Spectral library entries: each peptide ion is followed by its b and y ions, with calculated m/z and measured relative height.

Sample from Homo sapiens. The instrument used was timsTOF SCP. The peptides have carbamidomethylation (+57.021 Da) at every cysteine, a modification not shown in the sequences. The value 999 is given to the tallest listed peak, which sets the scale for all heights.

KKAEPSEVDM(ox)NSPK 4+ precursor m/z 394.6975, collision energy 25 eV
244.166 478 y2
331.198 999 y3
385.706 490 b7++
445.241 270 y4
641.362 452 b6
770.404 220 b7
806.371 415 y7

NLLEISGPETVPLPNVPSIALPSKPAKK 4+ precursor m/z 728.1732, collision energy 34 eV
341.218 492 b3
443.298 635 y4
470.261 642 b4
583.345 649 b5
618.887 635 y12++
670.377 464 b6
755.477 571 y7
773.969 999 y15++
868.561 385 y8
879.038 949 y17++
953.494 293 b9
1054.542 442 b10
1139.715 164 y11
1236.767 78 y12

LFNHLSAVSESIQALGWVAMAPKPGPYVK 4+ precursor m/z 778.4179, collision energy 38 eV
313.176 435 b5++
375.203 420 b3
478.782 620 y9++
485.261 446 b9++
512.262 430 b4
549.783 743 b10++
579.821 804 y11++
593.299 702 b11++
625.346 446 b5
629.355 999 y12++
660.372 179 y6
712.378 476 b6
722.394 297 y13++
749.388 51 b14++
750.905 374 y14++
783.415 466 b7
807.447 604 y15++
834.441 405 b16++
842.966 446 y16++
882.483 389 b8
885.519 271 y8
906.995 553 y17++
956.556 435 y9
963.537 502 y18++
1007.053 394 y19++
1087.597 640 y10
1158.634 353 y11
1185.590 200 b11
1257.702 333 y12

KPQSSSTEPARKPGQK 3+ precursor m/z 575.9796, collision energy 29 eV
354.214 420 b3
429.246 999 y4
686.863 622 y13++
750.892 500 y14++
790.413 753 b15++
799.418 970 y15++
845.400 659 b8
881.532 449 y8
1010.574 427 y9

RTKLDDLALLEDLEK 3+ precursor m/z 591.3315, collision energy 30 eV
258.156 751 b2
365.198 614 b6++
386.251 640 b3
389.239 659 y3
421.740 575 b7++
457.259 744 b8++
499.335 542 b4
504.266 731 y4
570.343 999 b10++
614.362 196 b5
633.309 659 y5
692.378 842 b12++
693.872 673 y12++
729.389 150 b6
746.393 914 y6
842.473 248 b7
859.477 555 y7
930.514 536 y8
1026.594 600 b9
1043.598 287 y9
1273.652 281 y11

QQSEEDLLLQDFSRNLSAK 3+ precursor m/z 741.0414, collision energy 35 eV
257.124 698 b2
473.199 502 b4
519.272 692 y9++
639.844 124 y11++
696.386 686 y12++
752.928 686 y13++
775.442 467 y7
810.441 656 y14++
874.963 804 y15++
939.484 390 y16++
983.000 999 y17++
1037.537 544 y9

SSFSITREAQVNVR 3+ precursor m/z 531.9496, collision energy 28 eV
322.140 371 b3
388.230 347 y3
390.206 416 b7++
486.273 428 y8++
487.299 506 y4
536.797 640 y9++
593.339 567 y10++
636.855 999 y11++
686.394 326 y6
710.365 465 b13++
710.389 428 y12++
753.905 493 y13++
779.405 90 b7

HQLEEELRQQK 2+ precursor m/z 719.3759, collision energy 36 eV
266.125 796 b2
379.209 374 b3
508.251 999 b4
559.331 731 y4
637.294 390 b5
672.415 406 y5
930.500 309 y7
1172.627 577 y9

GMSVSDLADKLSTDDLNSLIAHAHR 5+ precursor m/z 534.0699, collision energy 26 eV
260.641 999 y4++
352.701 806 y6++
383.215 710 y3
409.243 746 y7++
452.759 837 y8++
509.781 993 y9++
520.274 674 y4
591.311 686 y5
704.395 457 y6
761.350 283 b8
817.479 668 y7
953.492 488 y17++
1535.689 114 b15

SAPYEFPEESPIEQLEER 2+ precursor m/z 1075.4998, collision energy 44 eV
304.162 442 y2
419.193 999 b4
433.204 690 y3
546.288 460 y4
548.235 849 b5
674.347 539 y5
695.304 884 b6
792.356 469 b7
803.389 566 y6
921.399 592 b8
1013.526 521 y8
1229.601 318 y10
1347.610 752 b12
1455.696 530 y12

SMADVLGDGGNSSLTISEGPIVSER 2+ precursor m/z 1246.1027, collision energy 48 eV
391.194 999 y3
405.144 612 b4
490.262 848 y4
504.212 841 b5
617.296 345 b6
674.318 176 b7
700.399 157 y6
757.420 605 y7
789.345 54 b8
846.366 394 b9
886.463 345 y8
973.495 545 y9
1017.431 388 b11
1086.579 339 y10
1104.463 321 b12
1187.627 254 y11
1191.495 254 b13
1300.711 381 y12

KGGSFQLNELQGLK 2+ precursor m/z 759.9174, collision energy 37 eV
317.218 945 y3
445.277 758 y4
477.246 342 b5
558.361 657 y5
605.304 382 b6
687.404 255 y6
718.388 999 b7
801.446 590 y7
914.531 60 y8
961.474 436 b9
1042.589 416 y9
1259.638 335 b12
1333.711 429 y12
1390.733 241 y13

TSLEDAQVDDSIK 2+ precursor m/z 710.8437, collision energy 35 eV
302.171 999 b3
347.229 607 y3
431.214 592 b4
462.256 592 y4
546.241 653 b5
577.283 699 y5
617.278 507 b6
676.351 953 y6
804.410 569 y7
875.447 392 y8
990.474 423 y9
1119.516 899 y10
1232.600 323 y11